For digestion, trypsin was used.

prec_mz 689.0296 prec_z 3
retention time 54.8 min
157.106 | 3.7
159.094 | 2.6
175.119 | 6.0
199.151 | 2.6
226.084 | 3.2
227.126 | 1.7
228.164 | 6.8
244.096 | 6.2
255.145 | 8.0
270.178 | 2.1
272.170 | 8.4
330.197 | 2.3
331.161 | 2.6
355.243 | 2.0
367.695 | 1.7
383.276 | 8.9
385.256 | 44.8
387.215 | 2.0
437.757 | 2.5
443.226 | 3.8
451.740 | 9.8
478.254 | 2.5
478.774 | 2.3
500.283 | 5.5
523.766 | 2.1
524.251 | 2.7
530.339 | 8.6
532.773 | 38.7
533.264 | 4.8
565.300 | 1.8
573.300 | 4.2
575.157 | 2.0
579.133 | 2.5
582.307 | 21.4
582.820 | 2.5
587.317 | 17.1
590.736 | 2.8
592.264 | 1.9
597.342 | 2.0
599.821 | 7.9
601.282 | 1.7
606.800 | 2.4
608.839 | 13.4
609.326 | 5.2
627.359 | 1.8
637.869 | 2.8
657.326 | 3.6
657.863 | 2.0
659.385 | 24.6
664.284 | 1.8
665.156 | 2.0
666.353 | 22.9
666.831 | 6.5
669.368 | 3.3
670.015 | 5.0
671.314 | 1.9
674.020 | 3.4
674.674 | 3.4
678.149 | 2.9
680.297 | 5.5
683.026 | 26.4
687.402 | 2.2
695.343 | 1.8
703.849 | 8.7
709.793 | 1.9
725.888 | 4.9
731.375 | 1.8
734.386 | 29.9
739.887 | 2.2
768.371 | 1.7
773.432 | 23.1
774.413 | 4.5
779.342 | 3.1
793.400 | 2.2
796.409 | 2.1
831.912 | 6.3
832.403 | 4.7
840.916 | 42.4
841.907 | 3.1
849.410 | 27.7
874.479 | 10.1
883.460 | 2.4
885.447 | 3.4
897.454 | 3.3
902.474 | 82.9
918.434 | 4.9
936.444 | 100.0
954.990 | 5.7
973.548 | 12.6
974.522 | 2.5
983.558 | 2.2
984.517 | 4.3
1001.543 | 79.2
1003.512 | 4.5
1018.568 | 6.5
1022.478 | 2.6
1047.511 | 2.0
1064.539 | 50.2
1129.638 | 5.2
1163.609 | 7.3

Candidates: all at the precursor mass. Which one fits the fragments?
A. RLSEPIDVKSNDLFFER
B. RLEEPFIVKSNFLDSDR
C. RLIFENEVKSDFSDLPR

Answer C: RLIFENEVKSDFSDLPR. Matched b and y ion counts: 3 for A, 2 for B and 31 for C.

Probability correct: 99%
Assigned peaks: 175.119: y1 | 272.170: y2 | 385.256: y3 | 500.283: y4 | 587.317: y5 | 734.386: y6 | 367.695: y6²⁺ | 849.410: y7 | 936.444: y8 | 1064.539: y9 | 532.773: y9²⁺ | 1163.609: y10 | 582.307: y10²⁺ | 703.849: y12²⁺ | 768.371: y13²⁺ | 841.907: y14²⁺ | 954.990: y16²⁺ | 383.276: b3 | 659.385: b5 | 330.197: b5²⁺ | 773.432: b6 | 387.215: b6²⁺ | 902.474: b7 | 451.740: b7²⁺ | 1001.543: b8 | 1129.638: b9 | 608.839: b10²⁺ | 666.353: b11²⁺ | 739.887: b12²⁺ | 840.916: b14²⁺ | 897.454: b15²⁺ | 255.145: y2-NH3 | 918.434: y8-H2O | 1047.511: y9-NH3 | 523.766: y9-H2O²⁺ | 573.300: y10-H2O²⁺ | 695.343: y12-NH3²⁺ | 885.447: b7-NH3 | 443.226: b7-NH3²⁺ | 984.517: b8-NH3 | 731.375: b12-NH3²⁺ | 831.912: b14-H2O²⁺ | 832.403: b14-NH3²⁺ | 874.479: a7 | 973.548: a8 | 683.026: parent-H2O³⁺ | 331.161: KSD internal